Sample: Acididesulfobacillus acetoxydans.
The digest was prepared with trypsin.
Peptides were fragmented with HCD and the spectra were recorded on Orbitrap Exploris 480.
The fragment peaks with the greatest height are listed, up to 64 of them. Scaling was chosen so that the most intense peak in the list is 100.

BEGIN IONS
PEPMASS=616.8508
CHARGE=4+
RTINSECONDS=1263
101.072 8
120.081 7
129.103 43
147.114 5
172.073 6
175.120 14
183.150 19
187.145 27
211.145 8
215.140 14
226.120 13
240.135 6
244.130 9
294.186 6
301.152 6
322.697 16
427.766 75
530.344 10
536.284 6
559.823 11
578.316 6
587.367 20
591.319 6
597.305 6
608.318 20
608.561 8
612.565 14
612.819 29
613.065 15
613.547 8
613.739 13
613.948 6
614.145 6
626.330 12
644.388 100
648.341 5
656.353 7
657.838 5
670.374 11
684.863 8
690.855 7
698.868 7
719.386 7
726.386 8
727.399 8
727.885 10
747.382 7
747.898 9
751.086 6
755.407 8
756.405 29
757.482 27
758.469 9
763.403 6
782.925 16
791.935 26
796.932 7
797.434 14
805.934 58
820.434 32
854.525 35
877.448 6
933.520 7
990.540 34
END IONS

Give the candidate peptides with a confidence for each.
TLDQLRDKGQLADGVPLGGGGKLR
Conf.: almost certain
Could also be: n/a

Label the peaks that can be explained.
y1 at 175.120; y5 at 530.344; y6 at 587.367; y6++ at 294.186; y7 at 644.388; y7++ at 322.697; y8 at 757.482; y9 at 854.525; y9++ at 427.766; b2 at 215.140; b10++ at 578.316; b12++ at 670.374; b13++ at 727.885; b14++ at 756.405; b15++ at 805.934; b15-H2O++ at 796.932; a2 at 187.145; internal GGG at 172.073; internal PL-CO at 183.150; internal PL at 211.145; imm Q at 101.072
Probable co-eluting peptide: DKGIGQVVFDR, 2+, precursor 617.33. Ions: b2 at 244.130; b3 at 301.152; y4 at 536.284; y7 at 820.434; y8 at 933.520; y9 at 990.540